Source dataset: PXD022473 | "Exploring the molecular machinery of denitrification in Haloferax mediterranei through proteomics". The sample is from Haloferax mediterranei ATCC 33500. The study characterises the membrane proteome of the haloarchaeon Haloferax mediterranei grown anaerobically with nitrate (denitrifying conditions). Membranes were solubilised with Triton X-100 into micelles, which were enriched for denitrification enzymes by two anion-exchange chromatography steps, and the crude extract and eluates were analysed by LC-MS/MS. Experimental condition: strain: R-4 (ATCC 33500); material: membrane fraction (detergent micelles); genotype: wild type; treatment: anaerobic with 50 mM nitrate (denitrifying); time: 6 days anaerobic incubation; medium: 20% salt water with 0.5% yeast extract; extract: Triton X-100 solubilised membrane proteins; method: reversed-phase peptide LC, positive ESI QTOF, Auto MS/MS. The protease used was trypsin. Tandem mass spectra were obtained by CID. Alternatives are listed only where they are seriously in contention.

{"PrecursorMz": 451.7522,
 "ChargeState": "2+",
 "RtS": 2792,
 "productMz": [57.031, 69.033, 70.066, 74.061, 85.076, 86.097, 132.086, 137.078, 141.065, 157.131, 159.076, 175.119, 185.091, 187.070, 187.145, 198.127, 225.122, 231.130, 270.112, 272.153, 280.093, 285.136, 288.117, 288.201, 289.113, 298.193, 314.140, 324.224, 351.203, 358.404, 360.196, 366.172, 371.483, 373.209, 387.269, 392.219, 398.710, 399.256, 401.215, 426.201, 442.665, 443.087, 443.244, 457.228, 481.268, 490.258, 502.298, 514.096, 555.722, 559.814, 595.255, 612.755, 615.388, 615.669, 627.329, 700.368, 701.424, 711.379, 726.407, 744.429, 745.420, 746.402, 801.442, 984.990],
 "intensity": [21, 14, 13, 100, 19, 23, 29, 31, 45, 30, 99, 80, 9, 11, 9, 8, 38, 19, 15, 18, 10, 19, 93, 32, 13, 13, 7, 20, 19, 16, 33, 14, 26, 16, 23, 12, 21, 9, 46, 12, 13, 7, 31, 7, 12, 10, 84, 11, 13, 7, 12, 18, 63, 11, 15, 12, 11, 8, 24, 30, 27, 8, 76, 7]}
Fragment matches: a1 74.061, b2 159.076, b3 288.117, y4 502.298, y1 175.119, y7 801.442, y5 615.388, b2-H2O 141.065, y2 288.201, p-NH3²⁺ 443.244, y6 744.429, y6-H2O 726.407, imm(L/I) 86.097, y3 387.269, b3-H2O 270.112, y7-H2O²⁺ 392.219, int. GE 187.070, int. ELDV 457.228
Top hit: TGELDVLR [confident]
Formula: C38H67N11O14 | Theoretical neutral mass: 901.4869 Da | Explained intensity: 53% | Bonds covered: 7 of 7 | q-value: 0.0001 | Source protein: Copper ABC transporter permease (HFX_0864, I3R2X5) | Residues the ladder does not order: none